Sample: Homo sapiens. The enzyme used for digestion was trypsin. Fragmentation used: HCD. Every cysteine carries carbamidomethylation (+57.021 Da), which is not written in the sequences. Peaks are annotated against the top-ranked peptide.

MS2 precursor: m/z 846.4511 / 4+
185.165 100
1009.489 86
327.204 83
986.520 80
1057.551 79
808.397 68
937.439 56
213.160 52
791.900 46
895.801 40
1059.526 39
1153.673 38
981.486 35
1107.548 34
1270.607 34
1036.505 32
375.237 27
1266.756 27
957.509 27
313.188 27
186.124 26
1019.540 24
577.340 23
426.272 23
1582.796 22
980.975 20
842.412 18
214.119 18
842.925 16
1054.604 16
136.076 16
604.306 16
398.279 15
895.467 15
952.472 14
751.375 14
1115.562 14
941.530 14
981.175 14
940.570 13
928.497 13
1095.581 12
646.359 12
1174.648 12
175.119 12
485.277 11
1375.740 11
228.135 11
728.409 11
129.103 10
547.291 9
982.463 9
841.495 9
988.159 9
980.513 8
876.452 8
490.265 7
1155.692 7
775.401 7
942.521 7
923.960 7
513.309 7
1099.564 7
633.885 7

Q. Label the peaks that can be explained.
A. 175.119 (y1) | 375.237 (y3) | 490.265 (y4) | 604.306 (y5) | 751.375 (y6) | 808.397 (y7) | 937.439 (y8) | 1036.505 (y9) | 1107.548 (y10) | 1270.607 (y11) | 1582.796 (y14) | 791.900 (y14^2+) | 923.960 (y16^2+) | 952.472 (y17^2+) | 980.975 (y18^2+) | 1009.489 (y19^2+) | 1115.562 (y21^2+) | 876.452 (y25^3+) | 895.467 (y26^3+) | 928.497 (y27^3+) | 957.509 (y28^3+) | 986.520 (y29^3+) | 1019.540 (y30^3+) | 1057.551 (y31^3+) | 213.160 (b2) | 327.204 (b3) | 426.272 (b4) | 513.309 (b5) | 485.277 (b10^2+) | 1153.673 (b12) | 577.340 (b12^2+) | 1266.756 (b13) | 633.885 (b13^2+) | 185.165 (a2) | 398.279 (a4) | 186.124 (int. NV-28) | 214.119 (int. NV) | 228.135 (int. IN) | 313.188 (int. PSK) | 547.291 (int. PSKYA) | 646.359 (int. PSKYAV) | 136.076 (immonium Y) | 895.801 (y26^3+ M+1)

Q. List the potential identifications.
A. VINVSSVGGRLAIVGGGYTPSKYAVEGFNDSLR
Confidence: firm
Could also be: none found

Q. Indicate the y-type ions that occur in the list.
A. y1, y3, y4, y5, y6, y7, y8, y9, y10, y11, y14, y16, y17, y18, y19, y21, y25, y26, y27, y28, y29, y30 and y31.

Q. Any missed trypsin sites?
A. Yes: after R10 and K22 (2 in all).